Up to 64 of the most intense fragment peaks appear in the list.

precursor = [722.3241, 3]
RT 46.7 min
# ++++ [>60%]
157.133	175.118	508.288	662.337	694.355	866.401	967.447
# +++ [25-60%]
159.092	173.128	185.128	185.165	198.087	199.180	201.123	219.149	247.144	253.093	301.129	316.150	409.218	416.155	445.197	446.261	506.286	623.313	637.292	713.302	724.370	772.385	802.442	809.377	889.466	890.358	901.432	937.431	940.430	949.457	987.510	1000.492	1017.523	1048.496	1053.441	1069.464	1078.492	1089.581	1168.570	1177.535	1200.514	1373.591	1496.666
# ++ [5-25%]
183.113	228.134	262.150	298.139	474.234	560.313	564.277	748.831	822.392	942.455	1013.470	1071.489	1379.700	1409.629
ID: QSYLYHDYQTGDADVFSR, confident
PTMs: none
Precursor error: +0.3 ppm
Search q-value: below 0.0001
Order not shown by the fragments: Q1-H6, D7-Q9
Fragment ions:
- 866.401: y8
- 508.288: y4
- 967.447: y9
- 694.355: y6
- 175.118: y1
- 409.218: y3
- 445.197: b7-18^2
- 623.313: y5
- 809.377: y7
- 416.155: YHD internal
- 637.292: b5-18
- 1373.591: y12
- 890.358: b7-17
- 198.087: b2-18
- 474.234: b4-18
- 262.150: y2

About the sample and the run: Organism(s): Ovis aries. Sample details: strain: hair sheep. Enzyme used for proteolysis: trypsin. These spectra were measured on Q Exactive Plus.